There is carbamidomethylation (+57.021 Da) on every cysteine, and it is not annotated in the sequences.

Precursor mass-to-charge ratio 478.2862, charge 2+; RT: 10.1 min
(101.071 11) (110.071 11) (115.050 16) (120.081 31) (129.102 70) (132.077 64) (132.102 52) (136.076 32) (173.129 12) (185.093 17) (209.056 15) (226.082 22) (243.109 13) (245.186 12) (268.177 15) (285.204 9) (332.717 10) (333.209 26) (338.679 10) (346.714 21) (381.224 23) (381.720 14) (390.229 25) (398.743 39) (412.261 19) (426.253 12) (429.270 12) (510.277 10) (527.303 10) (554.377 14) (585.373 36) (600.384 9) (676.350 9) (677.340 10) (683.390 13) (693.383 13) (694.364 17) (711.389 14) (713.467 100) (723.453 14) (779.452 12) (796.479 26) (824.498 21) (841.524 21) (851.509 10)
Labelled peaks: 132.102 -> y1 +L, 245.186 -> y2 +I, 429.270 -> y4 +PS, 585.373 -> y5 +R, 713.467 -> y6 +K, 841.524 -> y7 +Q, 243.109 -> b2 +NQ, 527.303 -> b4 +KR, 711.389 -> b6 +PS, 824.498 -> y7-NH3, 412.261 -> y7-H2O 2+, 226.082 -> b2-NH3, 510.277 -> b4-NH3, 693.383 -> b6-H2O, 694.364 -> b6-NH3, 683.390 -> a6, 101.071 -> imm. Q
Suggested sequence: NQKRPSIL - confident, 99%
Mods: none
Theoretical neutral mass: 954.5611 Da
Precursor error: -3.4 ppm
Cleavages seen: 6 of 7
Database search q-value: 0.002
Source protein: transketolase (11424678, G7IF28)
Position in protein: 581-588
Precursor neutral mass: 954.558 Da

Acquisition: Species: Medicago x varia. These peptides were analyzed without prior protease digestion.